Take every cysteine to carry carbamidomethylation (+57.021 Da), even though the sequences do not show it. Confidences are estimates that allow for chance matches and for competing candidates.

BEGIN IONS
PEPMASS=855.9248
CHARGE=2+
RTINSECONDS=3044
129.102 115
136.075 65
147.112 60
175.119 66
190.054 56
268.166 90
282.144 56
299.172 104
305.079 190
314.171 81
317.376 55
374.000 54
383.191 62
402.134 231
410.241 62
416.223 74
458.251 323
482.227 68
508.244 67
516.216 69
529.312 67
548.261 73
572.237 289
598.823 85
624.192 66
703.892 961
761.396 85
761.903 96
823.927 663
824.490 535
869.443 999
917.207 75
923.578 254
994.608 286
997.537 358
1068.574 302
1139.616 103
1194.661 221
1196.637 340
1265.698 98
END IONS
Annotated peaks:
175.119  y1
458.251  y3
869.443  y6
997.537  y7
1068.574  y8
1139.616  y9
1196.637  y10
598.823  y10^2
703.892  y12^2
761.396  y13^2
190.054  b1
305.079  b2
402.134  b3
572.237  b5
508.244  b5-CH4SO
823.927  parent-CH4SO^2
268.166  int PLG
383.191  int DPLG
410.241  int PLGAA
761.903  y13^2 13C
Peptide matches:
- [+42.0106]-M[+15.9949]DPLGAAKPQWPWR, probability 99%
PTMs: acetylation on the N-terminus and oxidation on M1
Elemental formula: C79H115N21O20S
Monoisotopic mass: 1709.8348 Da
Explained intensity: 69%
Bonds covered: 10 of 13
From protein: 3-galactosyl-N-acetylglucosaminide 4-alpha-L-fucosyltransferase FUT3 (FUT3, P21217)
Residues: 1-14
Taxon: Homo sapiens
Precursor neutral mass: 1709.835 Da
Stretches of unproven order: P9-W11, P12-W13

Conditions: Biological source: Homo sapiens. Cleaved with trypsin. Tandem mass spectra were obtained by HCD.